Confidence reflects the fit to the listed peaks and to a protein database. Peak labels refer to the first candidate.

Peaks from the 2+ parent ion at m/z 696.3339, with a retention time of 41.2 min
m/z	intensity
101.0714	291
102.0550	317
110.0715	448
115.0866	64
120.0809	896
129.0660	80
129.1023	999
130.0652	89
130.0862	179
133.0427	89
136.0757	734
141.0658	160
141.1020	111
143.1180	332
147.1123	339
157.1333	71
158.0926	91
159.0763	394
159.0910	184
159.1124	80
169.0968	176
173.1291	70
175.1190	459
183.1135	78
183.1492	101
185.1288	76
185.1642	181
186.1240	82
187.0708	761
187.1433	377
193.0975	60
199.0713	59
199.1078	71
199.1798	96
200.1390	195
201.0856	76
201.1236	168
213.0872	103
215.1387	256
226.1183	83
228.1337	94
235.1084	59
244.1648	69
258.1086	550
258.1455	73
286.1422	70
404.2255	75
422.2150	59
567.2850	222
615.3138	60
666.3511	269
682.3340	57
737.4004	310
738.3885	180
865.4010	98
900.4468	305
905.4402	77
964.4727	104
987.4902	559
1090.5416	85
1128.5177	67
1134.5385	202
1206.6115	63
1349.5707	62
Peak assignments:
175.1190 → y1+
404.2255 → y3+
567.2850 → y4+
666.3511 → y5+
737.4004 → y6+
900.4468 → y7+
987.4902 → y8+
1134.5385 → y9+
187.0708 → b2+
258.1086 → b3+
158.0926 → y1-NH3+
159.0763 → a2+
235.1084 → int(FS)
101.0714 → immonium Q
120.0809 → immonium F
136.0757 → immonium Y
Peptide: DAAFSYAVYTQR
Match probability: 99%
PTMs: none; Monoisotopic mass: 1390.6517 Da; Precursor mass error: +1.1 ppm; Cleavages seen: 9 of 11; Taxon: Homo sapiens; Precursor neutral mass: 1390.653 Da

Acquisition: Species sampled: Homo sapiens. The digestion used trypsin. Tandem mass spectra were obtained by HCD.